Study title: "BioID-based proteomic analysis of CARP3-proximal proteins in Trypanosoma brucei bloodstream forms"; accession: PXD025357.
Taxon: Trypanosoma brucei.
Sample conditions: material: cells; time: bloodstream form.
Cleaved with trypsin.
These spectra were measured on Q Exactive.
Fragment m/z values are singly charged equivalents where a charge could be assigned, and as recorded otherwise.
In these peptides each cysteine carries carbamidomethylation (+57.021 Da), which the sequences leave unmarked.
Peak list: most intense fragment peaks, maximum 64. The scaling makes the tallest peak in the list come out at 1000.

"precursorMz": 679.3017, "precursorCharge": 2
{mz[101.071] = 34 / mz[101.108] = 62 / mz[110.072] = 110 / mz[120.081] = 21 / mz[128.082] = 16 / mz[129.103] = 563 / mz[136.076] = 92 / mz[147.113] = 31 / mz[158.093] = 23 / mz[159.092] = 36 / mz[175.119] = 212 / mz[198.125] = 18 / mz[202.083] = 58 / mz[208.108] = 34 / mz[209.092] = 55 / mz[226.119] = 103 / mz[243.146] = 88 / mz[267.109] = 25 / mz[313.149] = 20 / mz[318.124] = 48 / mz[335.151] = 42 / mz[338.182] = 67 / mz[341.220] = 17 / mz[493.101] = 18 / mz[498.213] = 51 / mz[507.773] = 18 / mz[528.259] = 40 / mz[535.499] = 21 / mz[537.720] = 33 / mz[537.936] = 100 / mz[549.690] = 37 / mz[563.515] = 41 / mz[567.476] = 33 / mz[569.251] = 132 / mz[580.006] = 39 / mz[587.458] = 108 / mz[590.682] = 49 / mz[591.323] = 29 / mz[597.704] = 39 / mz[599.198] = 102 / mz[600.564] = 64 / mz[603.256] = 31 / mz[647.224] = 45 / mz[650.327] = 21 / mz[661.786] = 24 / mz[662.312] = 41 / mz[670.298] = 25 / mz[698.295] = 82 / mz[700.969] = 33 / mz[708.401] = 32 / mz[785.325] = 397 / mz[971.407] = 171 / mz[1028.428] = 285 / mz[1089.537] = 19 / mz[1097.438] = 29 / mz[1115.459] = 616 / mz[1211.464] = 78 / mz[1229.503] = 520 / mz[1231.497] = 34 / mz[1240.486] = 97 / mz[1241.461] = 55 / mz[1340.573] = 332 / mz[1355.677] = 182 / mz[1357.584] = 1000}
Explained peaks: [(175.119, "y1+ +R"), (335.151, "y2+ +C"), (498.213, "y3+ +Y"), (569.251, "y4+ +A"), (698.295, "y5+ +E"), (785.325, "y6+ +S"), (971.407, "y7+ +W"), (1028.428, "y8+ +G"), (1115.459, "y9+ +S"), (1229.503, "y10+ +N"), (243.146, "b2+ +KN"), (158.093, "y1-NH3+"), (318.124, "y2-NH3+"), (226.119, "b2-NH3+"), (313.149, "b3-NH3+"), (101.108, "a1+"), (670.298, "precursor-H2O++"), (202.083, "int. NS"), (136.076, "imm. Y"), (159.092, "imm. W")]
Ranking:
  KNSGWSEAYCR, 99%
Modified residues: only the fixed ones | Molecular formula: C57H84N18O19S | Theoretical neutral mass: 1356.5881 Da | Intensity explained: 45% | Backbone bonds with an ion: 10 of 10 | Measured neutral mass: 1356.589 Da | Order taken from the database: none